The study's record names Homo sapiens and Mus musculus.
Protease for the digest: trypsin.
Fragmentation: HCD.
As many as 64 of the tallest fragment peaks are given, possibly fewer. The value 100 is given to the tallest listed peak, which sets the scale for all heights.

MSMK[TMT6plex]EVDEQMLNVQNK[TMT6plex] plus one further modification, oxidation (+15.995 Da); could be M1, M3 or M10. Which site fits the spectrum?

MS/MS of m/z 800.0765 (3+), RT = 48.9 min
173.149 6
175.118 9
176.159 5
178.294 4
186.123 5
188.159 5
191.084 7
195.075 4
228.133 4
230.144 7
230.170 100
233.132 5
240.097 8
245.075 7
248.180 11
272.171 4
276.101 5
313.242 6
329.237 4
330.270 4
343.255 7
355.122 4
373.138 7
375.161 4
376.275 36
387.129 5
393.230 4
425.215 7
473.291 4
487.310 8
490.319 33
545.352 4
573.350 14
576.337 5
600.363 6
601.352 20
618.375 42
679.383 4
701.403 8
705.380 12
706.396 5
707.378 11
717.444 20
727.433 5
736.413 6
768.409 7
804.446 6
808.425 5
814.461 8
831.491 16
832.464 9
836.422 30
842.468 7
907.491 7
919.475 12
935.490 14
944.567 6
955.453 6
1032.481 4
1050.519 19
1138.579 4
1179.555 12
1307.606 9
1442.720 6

Take b5 at 836.422, b6 at 935.490 and b7 at 1050.519: this evidence fits M10 and not M3. M10 accounts for b5 at 836.422, b6 at 935.490 and b7 at 1050.519, which M1 cannot do. The modification is on M10: MSMK[TMT6plex]EVDEQM[Oxidation]LNVQNK[TMT6plex].

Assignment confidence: confident, 98%
Matched peaks: 376.275 y1, 490.319 y2, 618.375 y3, 717.444 y4, 831.491 y5, 944.567 y6, 707.378 b4, 836.422 b5, 935.490 b6, 1050.519 b7, 1179.555 b8, 1307.606 b9, 473.291 y2-NH3, 600.363 y3-H2O, 601.352 y3-NH3, 814.461 y5-NH3, 191.084 a2, 679.383 a4, 808.425 a5, 907.491 a6, 228.133 int. LN, 245.075 int. DE, 276.101 int. QM[Oxidation], 355.122 int. DEQ-H2O, 373.138 int. DEQ, 487.310 int. K[TMT6plex]E, 576.337 int. SMK[TMT6plex], 701.403 int. K[TMT6plex]EVD, 705.380 int. SMK[TMT6plex]E, 230.170 intact tag